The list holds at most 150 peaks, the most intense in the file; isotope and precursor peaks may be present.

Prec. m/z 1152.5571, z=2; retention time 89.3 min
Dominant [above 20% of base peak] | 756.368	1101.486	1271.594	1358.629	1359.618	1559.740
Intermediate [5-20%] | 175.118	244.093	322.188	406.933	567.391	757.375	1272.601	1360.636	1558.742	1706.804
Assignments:
175.118,y1
322.188,y2
756.368,y6
1101.486,y9
1271.594,y11
1358.629,y12
1558.742,y14
244.093,internal EN
757.375,y6 iso1
1272.601,y11 iso1
1559.740,y14 iso1
Candidate peptides:
* ILENEFTVSGLTEDAAYEFR 90%
Modifications: none | Theoretical neutral mass: 2303.0958 Da | Cleavages seen: 7 of 19 | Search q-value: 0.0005 | Protein's organism: Mus musculus | Measured neutral mass: 2303.100 Da

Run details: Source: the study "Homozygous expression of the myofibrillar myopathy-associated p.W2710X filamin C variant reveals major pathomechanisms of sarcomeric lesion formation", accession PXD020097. Sample organism: Mus musculus. The peptides result from digestion with trypsin. The instrument was Q Exactive.